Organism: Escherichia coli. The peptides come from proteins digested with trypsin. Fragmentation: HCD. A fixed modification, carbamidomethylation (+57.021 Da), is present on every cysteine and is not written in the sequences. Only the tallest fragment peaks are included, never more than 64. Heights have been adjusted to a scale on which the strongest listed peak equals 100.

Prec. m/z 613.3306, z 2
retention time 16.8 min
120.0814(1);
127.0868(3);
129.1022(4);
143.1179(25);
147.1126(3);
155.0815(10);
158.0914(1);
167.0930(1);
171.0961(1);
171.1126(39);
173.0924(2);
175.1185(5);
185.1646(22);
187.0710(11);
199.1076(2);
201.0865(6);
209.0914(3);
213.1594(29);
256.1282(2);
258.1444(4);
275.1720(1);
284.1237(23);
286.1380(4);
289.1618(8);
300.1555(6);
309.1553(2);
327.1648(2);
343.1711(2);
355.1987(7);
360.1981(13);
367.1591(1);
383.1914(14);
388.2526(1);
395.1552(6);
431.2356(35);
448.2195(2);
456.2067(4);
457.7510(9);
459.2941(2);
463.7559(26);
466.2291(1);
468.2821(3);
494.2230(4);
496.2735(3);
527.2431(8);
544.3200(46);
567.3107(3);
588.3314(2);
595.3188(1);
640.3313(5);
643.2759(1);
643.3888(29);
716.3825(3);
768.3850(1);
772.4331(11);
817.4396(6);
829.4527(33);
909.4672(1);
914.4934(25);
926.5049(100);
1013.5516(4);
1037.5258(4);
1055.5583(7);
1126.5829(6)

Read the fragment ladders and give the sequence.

Precursor record: m/z 613.3306 | charge 2+ | neutral mass 1224.647 Da.

From the C-terminus, the y series, with water plus one proton (19.018) as its origin:
y1 175.1185: +156.1007 = R
y(n) 289.1618: +114.0433 = tentatively N, or G + G
y(n) 360.1981: +71.0363 = A
y(n) 431.2356: +71.0375 = A
y(n) 544.3200: +113.0844 = L/I
y(n) 643.3888: +99.0688 = V
y(n) 772.4331: +129.0443 = E
y(n) 829.4527: +57.0196 = G
y(n) 926.5049: +97.0522 = P
y(n) 1126.5829: +200.0780 = possibly A + E
Last y ion to MH+: 99.07 = V

Reading the b ions from the N-terminus, with a proton (1.007) as the start:
b2 171.1126: +170.1053 = possibly A + V, or G + L/I
b3 300.1555: +129.0429 = E

The complement of y 1126.5829 lies 71.03 from b 171.1126: A

Result: VAEPGEVLAA[114.0433]R, incomplete where a mass is shown. Leu and Ile weigh the same, so both are written L.

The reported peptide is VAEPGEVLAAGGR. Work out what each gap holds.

114.0433 Da is GG, whose residues add up to 114.043.
Calculated mass 1224.646 Da; observed 1224.647 Da.

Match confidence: 99%
Fragment ions:
ion	m/z
y10	926.5049
y6	544.3200
b2	171.1126
y5	431.2356
y9	829.4527
internal VL	213.1594
y7	643.3888
y10++	463.7559
a2	143.1179
internal EPG	284.1237
internal VL-CO	185.1646
internal PGEV	383.1914
y4	360.1981
y8	772.4331
internal GE	187.0710
internal PG	155.0815
y3	289.1618
internal AE	201.0865
y12	1126.5829
b3	300.1555
y1	175.1185
internal GEV	286.1380
internal PGEVL	496.2735
internal PG-CO	127.0868
internal PGEVLA	567.3107
internal AE-CO	173.0924
y4-NH3	343.1711
y1-NH3	158.0914